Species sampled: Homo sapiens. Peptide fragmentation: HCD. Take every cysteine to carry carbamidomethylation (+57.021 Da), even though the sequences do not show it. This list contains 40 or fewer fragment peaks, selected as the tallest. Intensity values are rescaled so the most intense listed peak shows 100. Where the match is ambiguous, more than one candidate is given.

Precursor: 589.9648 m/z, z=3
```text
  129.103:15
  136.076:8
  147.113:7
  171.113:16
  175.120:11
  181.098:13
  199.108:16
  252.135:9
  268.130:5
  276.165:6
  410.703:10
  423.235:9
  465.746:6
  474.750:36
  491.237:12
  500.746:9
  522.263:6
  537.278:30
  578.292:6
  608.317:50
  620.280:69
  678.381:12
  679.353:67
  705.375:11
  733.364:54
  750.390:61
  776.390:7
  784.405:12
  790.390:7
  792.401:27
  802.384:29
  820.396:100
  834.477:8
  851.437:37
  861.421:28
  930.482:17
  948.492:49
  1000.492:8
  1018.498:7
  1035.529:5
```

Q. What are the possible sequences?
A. RNGYELSPTAAANFTR (firm, 99%)

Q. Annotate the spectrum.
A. imm(Y) (136.076), int(PT-CO) (171.113), y1 (175.120), int(PT-H2O) (181.098), int(PT) (199.108), y2 (276.165), b7++ (410.703), y3 (423.235), y9-H2O++ (465.746), y9++ (474.750), b4 (491.237), b9-H2O++ (500.746), y4 (537.278), y5 (608.317), b5 (620.280), y6 (679.353), b6 (733.364), y7 (750.390), a7 (792.401), b7-H2O (802.384), b7 (820.396), y8 (851.437), y9-H2O (930.482), y9 (948.492), b9-H2O (1000.492), b9 (1018.498), y10 (1035.529)

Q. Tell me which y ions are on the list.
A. y1, y2, y3, y4, y5, y6, y7, y8, y9 and y10.